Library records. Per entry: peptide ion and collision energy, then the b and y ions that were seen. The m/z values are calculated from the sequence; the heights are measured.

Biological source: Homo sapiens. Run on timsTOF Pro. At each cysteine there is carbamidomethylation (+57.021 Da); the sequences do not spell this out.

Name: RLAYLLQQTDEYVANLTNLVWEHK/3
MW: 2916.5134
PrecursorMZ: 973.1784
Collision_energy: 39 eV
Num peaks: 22
413.214 51 y3
504.293 65 b4
544.317 65 b9^2
599.294 33 y4
617.377 50 b5
627.336 60 y10^2
730.461 62 b6
747.883 97 b12^2
793.920 39 y13^2
797.417 67 b13^2
832.936 42 b14^2
858.520 36 b7
925.489 24 y7
946.499 81 b16^2
986.578 46 b8
997.023 100 b17^2
1026.537 36 y8
1087.626 19 b9
1139.621 40 y9
1253.664 21 y10
1324.671 7 y22^2
1324.701 45 y11

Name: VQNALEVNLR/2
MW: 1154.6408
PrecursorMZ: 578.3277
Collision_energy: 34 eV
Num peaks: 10
228.134 57 b2
342.177 51 b3
402.246 28 y3
413.214 50 b4
501.314 48 y4
630.357 100 y5
743.441 94 y6
814.478 62 y7
928.521 88 y8
1056.580 39 y9

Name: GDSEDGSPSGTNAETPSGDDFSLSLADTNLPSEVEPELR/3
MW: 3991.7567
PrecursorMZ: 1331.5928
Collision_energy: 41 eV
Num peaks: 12
514.298 59 y4
584.814 100 y10^2
643.341 43 y5
648.211 42 b7
749.873 82 y13^2
832.296 50 b9
889.317 47 b10
1055.537 75 y9
1175.445 75 b13
1282.664 36 y11
1294.622 79 y24^2
1405.535 63 b15

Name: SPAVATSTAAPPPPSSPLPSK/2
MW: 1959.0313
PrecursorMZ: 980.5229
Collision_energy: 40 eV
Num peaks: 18
331.198 71 y3
426.235 47 b5
527.282 53 b6
614.314 35 b7
628.366 34 y6
715.362 40 b8
715.398 58 y7
786.399 57 b9
857.436 100 b10
909.504 39 y9
954.489 28 b11
1006.557 43 y10
1051.542 50 b12
1103.609 99 y11
1174.647 16 y12
1245.684 41 y13
1346.731 61 y14
1534.811 24 y16

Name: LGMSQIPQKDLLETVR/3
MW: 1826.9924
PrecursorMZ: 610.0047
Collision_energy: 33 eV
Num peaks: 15
389.185 7 b4
487.287 39 y8^2
504.278 58 y4
517.244 67 b5
599.843 73 y10^2
630.328 67 b6
662.868 79 b12^2
720.414 81 y12^2
730.446 66 y6
763.930 88 y13^2
845.473 100 y7
857.961 77 y15^2
973.568 48 y8
1198.679 50 y10
1439.822 35 y12

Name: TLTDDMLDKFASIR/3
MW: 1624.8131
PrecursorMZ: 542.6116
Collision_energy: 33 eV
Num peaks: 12
375.235 95 y3
431.214 71 b4
446.272 94 y4
593.341 45 y5
598.311 79 y10^2
655.824 84 y11^2
706.348 100 y12^2
721.436 98 y6
836.462 54 y7
949.547 44 y8
1080.587 56 y9
1195.614 26 y10

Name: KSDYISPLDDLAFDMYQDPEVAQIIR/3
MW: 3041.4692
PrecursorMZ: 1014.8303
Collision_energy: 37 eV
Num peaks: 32
288.203 53 y2
401.287 61 y3
463.277 46 y8^2
494.225 30 b4
529.346 66 y4
600.383 60 y5
607.309 58 b5
659.830 57 b12^2
666.351 57 y11^2
694.341 46 b6
699.451 20 y6
731.872 57 y12^2
790.878 62 b14^2
791.393 42 b7
856.398 65 b15^2
925.547 77 y8
937.930 43 b16^2
1001.959 36 b17^2
1012.493 100 y17^2
1019.504 25 b9
1040.573 42 y9
1059.472 61 b18^2
1168.632 43 y10
1172.520 7 b20^2
1175.075 50 y20^2
1218.591 31 y21^2
1222.054 65 b21^2
1247.615 6 b11
1318.652 8 b12
1331.695 37 y11
1378.144 28 b24^2
1434.686 58 b25^2

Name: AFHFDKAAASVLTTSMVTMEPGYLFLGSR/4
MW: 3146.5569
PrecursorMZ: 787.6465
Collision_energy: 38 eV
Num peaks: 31
356.172 40 b3
409.203 40 b7^2
432.257 69 y4
444.722 49 b8^2
480.240 58 b9^2
503.240 47 b4
505.277 49 y9^2
569.798 72 y10^2
573.291 91 b11^2
579.325 47 y5
618.267 25 b5
629.833 82 b12^2
680.356 100 b13^2
692.409 75 y6
746.362 46 b6
774.396 49 b15^2
839.917 67 b16^2
844.413 82 y15^2
855.472 49 y7
888.436 60 b8
889.451 66 b17^2
912.494 42 y8
939.975 49 b18^2
959.473 44 b9
1005.495 13 b19^2
1009.547 67 y9
1046.505 29 b10
1118.542 17 b21^2
1138.589 21 y10
1145.574 25 b11
1269.630 35 y11

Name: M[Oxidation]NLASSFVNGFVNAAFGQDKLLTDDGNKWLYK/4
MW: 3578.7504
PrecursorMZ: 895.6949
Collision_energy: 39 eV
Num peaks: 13
262.086 45 b2
375.170 83 b3
446.207 79 b4
569.780 82 y9^2
866.408 49 b8
1023.526 72 y8
1037.472 56 b10
1092.060 65 y19^2
1138.553 9 y9
1149.082 66 y20^2
1198.616 74 y21^2
1272.150 100 y22^2
1300.661 86 y23^2

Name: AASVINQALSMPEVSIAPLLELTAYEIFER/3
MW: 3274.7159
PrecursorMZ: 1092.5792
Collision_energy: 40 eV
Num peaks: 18
451.230 86 y3
684.367 45 b7
693.357 49 y5
748.903 68 y12^2
797.430 67 y13^2
832.948 85 y14^2
856.420 56 y6
868.489 54 b9
927.457 65 y7
955.521 50 b10
1028.505 100 y8
1047.062 65 y18^2
1086.561 24 b11
1095.588 77 y19^2
1141.589 58 y9
1204.625 35 y21^2
1270.631 48 y10
1593.852 44 y13

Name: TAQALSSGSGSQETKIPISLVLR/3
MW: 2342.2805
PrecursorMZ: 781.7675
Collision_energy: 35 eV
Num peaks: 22
301.151 51 b3
372.188 70 b4
399.266 62 y7^2
485.272 27 b5
572.304 12 b6
587.388 35 y5
634.900 48 y11^2
700.472 40 y6
716.357 100 b8
770.956 35 y14^2
797.524 53 y7
814.473 44 y15^2
842.983 36 y16^2
886.499 41 y17^2
910.608 24 y8
922.473 54 b19^2
930.015 89 y18^2
986.557 49 y19^2
1022.076 31 y20^2
1086.105 25 y21^2
1268.794 39 y11
1546.771 28 b16

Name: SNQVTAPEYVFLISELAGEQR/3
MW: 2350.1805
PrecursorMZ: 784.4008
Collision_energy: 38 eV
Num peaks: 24
202.082 44 b2
303.178 22 y2
330.141 22 b3
429.209 21 b4
432.220 27 y3
489.242 100 y4
530.257 29 b5
560.279 59 y5
601.294 7 b6
631.841 39 y11^2
673.363 79 y6
698.347 15 b7
802.405 12 y7
827.389 19 b8
875.954 29 y15^2
889.437 24 y8
911.473 6 y16^2
990.453 18 b9
1002.521 14 y9
1011.531 28 y18^2
1089.521 8 b10
1115.605 12 y10
1262.674 8 y11
1361.742 11 y12